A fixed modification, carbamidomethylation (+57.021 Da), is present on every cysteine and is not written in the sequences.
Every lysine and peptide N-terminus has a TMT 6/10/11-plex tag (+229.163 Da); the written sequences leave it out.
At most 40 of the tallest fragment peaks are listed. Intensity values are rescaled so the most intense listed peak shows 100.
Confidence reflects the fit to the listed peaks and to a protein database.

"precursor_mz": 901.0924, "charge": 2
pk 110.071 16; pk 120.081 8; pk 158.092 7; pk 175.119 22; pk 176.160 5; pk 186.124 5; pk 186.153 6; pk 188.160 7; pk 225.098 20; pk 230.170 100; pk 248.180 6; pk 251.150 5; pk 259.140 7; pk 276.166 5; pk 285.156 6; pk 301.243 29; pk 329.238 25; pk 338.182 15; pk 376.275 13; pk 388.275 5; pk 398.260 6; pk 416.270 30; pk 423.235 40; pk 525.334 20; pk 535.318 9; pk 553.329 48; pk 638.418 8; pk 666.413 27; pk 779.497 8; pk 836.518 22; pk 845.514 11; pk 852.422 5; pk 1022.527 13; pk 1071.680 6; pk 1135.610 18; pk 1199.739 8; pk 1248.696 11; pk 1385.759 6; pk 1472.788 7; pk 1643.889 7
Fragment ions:
m/z 230.170: intact tag
m/z 376.275: y1
m/z 845.514: b3
m/z 1199.739: b6
m/z 1071.680: b5
Best hit: KEEILQILK (0.90)
Modified residues: only the fixed ones | Elemental formula: C75[13C]12H152N15[15N]3O21 | Theoretical neutral mass: 1800.1693 Da | Precursor mass error: +0.5 ppm | Species: Homo sapiens

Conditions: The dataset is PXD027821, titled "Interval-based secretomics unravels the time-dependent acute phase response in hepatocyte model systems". Material from Homo sapiens was analysed. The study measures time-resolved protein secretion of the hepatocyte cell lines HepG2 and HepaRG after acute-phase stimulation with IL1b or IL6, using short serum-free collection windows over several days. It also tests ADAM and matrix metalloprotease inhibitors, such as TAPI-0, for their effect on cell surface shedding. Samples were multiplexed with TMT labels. Sample details: material: secretome (cell culture supernatant). Digest: trypsin. Recorded on Q Exactive.